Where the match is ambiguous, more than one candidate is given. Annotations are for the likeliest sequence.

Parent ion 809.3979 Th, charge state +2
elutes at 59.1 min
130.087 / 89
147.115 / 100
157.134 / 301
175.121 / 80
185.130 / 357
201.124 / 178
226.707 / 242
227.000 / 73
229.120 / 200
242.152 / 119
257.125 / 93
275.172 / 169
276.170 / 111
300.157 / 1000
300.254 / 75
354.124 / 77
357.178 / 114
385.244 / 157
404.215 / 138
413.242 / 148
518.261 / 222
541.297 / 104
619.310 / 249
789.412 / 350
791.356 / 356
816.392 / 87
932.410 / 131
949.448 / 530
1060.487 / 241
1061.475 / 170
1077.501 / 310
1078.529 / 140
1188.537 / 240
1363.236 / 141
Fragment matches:
y1 147.12
y3 275.17
y4 404.22
y5 518.26
y6 619.31
y8 789.41
y9 949.45
y10 1077.50
b2 185.13
b3 300.16
b4 413.24
b5 541.30
y1-NH3 130.09
y2-NH3 201.12
y9-NH3 932.41
y10-NH3 1060.49
y11-NH3 1188.54
a2 157.13
a4 385.24
int LD 229.12
int LQ 242.15
int QQ 257.13
int DLQ 357.18
Leading candidate: ALDLQQC(+57.02)GLTNEGAK, very strong
Mods: carbamidomethylation on C7 | Bond coverage: 11 of 14 | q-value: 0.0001 | Protein match: Centrosomal protein of 78 kDa (CEP78, Q5JTW2)

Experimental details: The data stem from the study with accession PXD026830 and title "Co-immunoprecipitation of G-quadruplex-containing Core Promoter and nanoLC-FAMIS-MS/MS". The specimen is from Homo sapiens. The study asks how G-quadruplex structures in core promoter DNA influence transcription by identifying nuclear proteins that bind a biotin-labeled G4-forming core promoter DNA. Pull-downs with HEK293T nuclear extract were done with or without the G4-stabilizing ligand TMPyP4 (20 µM). Sample conditions: strain: HEK293T; material: nuclear extract; extract: pull-down with biotinylated G4-containing core promoter DNA; treatment: vehicle (DMSO). The protease used was trypsin. Fragmentation was carried out by HCD, with Orbitrap Exploris 480 as the instrument.